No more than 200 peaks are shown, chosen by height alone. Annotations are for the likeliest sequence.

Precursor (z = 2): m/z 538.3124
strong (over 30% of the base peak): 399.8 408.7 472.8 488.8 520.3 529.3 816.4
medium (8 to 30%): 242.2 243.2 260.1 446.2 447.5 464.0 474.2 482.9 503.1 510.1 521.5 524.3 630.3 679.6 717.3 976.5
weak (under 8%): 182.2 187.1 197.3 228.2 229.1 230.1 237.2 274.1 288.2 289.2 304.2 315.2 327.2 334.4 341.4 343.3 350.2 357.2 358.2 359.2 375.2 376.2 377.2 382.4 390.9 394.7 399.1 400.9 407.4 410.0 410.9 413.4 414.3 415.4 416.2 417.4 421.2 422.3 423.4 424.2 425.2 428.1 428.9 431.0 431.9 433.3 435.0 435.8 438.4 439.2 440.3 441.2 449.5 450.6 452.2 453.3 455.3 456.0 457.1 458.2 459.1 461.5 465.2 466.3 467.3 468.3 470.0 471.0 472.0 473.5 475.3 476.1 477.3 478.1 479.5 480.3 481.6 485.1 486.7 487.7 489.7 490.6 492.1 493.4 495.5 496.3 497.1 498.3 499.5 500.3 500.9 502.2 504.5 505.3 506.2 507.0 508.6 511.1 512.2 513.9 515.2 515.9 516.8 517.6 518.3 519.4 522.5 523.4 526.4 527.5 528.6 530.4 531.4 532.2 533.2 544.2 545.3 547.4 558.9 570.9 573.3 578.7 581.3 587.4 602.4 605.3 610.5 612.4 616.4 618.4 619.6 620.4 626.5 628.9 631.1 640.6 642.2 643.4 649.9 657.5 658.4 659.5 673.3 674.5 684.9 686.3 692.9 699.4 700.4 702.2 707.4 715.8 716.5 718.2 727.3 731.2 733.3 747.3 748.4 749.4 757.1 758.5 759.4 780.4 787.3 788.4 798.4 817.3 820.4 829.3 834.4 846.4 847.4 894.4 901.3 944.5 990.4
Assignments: 242.2 y2-H2O | 260.1 y2 | 446.2 y4 | 458.2 b2 | 630.3 b4 | 631.1 b4 iso1 | 717.3 b5 or y7 | 798.4 b6-H2O | 816.4 b6 | 817.3 b6 iso1 | 944.5 b7
Candidate: (+229.16)-EVATSVQL (99%)
Mods: a TMT 6/10/11-plex tag on the N-terminus | Chemical formula: C44[13C]4H83N10[15N]O16 | Calculated monoisotopic mass: 1074.6124 Da | Explained intensity: 15% | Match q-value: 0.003 | Protein: Uricase (Uox, P09118) | Species: Rattus norvegicus | Residues whose order the peaks leave open: E1-V2, A3-T4, S5-V6

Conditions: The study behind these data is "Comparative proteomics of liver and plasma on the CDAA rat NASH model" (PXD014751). The analysed material came from Rattus norvegicus. Conditions of this sample: strain: Han Wistar (RjHan:WI); time: 12 weeks on diet; diet: CDAA and CSAA animals mixed in one TMT plex. Digestion was done with trypsin. The instrument in this experiment was Orbitrap Fusion Lumos; ions were fragmented by CID. MS2 resolution: low (0.5 m/z tolerance).